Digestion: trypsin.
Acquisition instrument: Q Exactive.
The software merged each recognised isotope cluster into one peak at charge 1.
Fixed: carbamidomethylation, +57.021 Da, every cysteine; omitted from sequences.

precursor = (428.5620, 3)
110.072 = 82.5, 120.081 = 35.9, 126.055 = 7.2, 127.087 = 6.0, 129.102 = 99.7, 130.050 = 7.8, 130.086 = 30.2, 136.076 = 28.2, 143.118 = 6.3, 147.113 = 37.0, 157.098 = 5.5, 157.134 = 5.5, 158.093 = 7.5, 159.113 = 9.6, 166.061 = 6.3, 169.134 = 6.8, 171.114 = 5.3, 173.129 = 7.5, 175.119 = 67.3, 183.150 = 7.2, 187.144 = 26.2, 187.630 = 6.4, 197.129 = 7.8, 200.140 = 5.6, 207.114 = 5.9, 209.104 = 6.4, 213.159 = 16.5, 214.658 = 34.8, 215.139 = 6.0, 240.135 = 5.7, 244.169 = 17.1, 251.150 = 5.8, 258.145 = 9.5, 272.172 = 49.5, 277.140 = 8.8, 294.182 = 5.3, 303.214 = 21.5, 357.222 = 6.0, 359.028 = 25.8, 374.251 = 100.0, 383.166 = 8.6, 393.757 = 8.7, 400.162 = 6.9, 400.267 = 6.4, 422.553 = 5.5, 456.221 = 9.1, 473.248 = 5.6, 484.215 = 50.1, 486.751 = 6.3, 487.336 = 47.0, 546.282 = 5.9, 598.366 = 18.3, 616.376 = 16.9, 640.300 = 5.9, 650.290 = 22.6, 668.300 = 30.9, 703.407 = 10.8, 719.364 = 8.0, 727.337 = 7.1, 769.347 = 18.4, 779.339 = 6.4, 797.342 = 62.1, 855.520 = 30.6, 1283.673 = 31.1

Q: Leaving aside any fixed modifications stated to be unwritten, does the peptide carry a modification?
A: No reportable modification.

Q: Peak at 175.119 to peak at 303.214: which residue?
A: The separation is 128.095, consistent with lysine (K) at residue mass 128.095.

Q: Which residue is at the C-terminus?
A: Arginine (R).

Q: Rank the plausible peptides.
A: {"TTNFEGFLAKR": 0.98}

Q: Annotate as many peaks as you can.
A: 374.251 = y3; 175.119 = y1; 797.342 = b7; 487.336 = y4; 120.081 = immonium F; 1283.673 = precursor; 303.214 = y2; 769.347 = a7; 244.169 = y4++; 158.093 = y1-NH3; 187.630 = y3++; 779.339 = b7-H2O; 357.222 = y3-NH3; 546.282 = b10-H2O++

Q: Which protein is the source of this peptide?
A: Vacuolar protein sorting-associated protein 53 homolog (Vps53, Q8CCB4), residues 351 to 361.

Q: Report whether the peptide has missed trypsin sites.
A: The enzyme failed to cut after K10, giving a count of 1.